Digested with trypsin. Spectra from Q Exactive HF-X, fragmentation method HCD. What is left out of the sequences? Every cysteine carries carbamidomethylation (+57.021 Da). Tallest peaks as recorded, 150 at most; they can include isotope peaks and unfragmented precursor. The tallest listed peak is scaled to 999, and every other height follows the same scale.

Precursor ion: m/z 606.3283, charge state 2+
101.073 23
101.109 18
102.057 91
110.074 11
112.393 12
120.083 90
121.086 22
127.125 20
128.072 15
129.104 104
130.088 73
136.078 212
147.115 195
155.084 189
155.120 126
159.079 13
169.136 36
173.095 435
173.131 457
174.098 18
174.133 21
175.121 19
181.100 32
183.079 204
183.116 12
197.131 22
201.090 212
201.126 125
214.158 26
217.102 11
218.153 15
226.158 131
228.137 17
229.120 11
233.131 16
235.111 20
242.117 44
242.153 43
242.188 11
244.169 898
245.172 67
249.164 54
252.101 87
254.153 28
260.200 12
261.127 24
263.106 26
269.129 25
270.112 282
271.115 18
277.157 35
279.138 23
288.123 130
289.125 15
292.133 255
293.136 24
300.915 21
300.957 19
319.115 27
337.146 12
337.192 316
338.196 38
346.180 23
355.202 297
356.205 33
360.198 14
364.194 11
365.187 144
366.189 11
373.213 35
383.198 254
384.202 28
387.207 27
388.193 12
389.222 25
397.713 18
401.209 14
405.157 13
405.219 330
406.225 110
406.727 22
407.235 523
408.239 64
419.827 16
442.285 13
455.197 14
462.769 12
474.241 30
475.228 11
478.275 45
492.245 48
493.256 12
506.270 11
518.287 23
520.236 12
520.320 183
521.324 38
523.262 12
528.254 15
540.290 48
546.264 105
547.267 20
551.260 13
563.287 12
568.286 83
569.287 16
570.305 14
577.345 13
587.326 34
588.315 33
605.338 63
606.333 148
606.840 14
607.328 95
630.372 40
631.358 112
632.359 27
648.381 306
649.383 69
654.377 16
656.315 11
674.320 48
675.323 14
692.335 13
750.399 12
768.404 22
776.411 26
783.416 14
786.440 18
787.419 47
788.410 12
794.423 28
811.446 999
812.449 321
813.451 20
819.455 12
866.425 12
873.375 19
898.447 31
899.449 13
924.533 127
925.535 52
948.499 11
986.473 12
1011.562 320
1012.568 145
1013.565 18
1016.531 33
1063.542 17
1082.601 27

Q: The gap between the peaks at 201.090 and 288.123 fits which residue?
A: A gap of 87.033 fits serine (S), residue mass 87.032.

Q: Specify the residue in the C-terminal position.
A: Lysine, written K.

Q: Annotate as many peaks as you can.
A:
- imm(Q), 101.073
- imm(K), 101.109
- a1, 102.057
- y1-H2O, 129.104
- y1-NH3, 130.088
- imm(Y), 136.078
- y1, 147.115
- internal AS, 159.079
- a2, 173.095
- internal SI-CO, 173.131
- a2+i, 174.098
- internal SI-CO+i, 174.133
- b2-H2O, 183.079
- internal SI-H2O, 183.116
- b2, 201.090
- internal SI, 201.126
- internal QI-CO, 214.158
- y2-H2O, 226.158
- internal YP-CO, 233.131
- internal QI, 242.153
- y2, 244.169
- y2+i, 245.172
- internal IY-CO, 249.164
- internal YP, 261.127
- b3-H2O, 270.112
- b3-H2O+i, 271.115
- internal IY, 277.157
- b3, 288.123
- b3+i, 289.125
- internal YQ, 292.133
- internal YQ+i, 293.136
- internal SIY-H2O, 346.180
- internal SIY, 364.194
- a4, 373.213
- b4-H2O, 383.198
- b4-H2O+i, 384.202
- y3-H2O, 389.222
- y6-NH3(2+), 397.713
- b4, 401.209
- internal IYQ, 405.219
- internal IYQ+i, 406.225
- y3, 407.235
- y3+i, 408.239
- y7(2+), 462.769
- y4, 520.320
- y4+i, 521.324
- b5-H2O, 546.264
- b5-H2O+i, 547.267
- internal YQIY, 568.286
- internal YQIY+i, 569.287
- y5-NH3, 631.358
- y5-NH3+i, 632.359
- y5, 648.381
- y5+i, 649.383
- b6-H2O, 674.320
- b6-H2O+i, 675.323
- b6, 692.335
- y6-NH3, 794.423
- y6, 811.446
- y6+i, 812.449
- y6+2i, 813.451
- y7, 924.533
- y7+i, 925.535
- y8, 1011.562
- y8+i, 1012.568
- y8+2i, 1013.565
- y9, 1082.601

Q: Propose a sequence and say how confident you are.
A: EASIYQIYPK
Estimated probability: 99%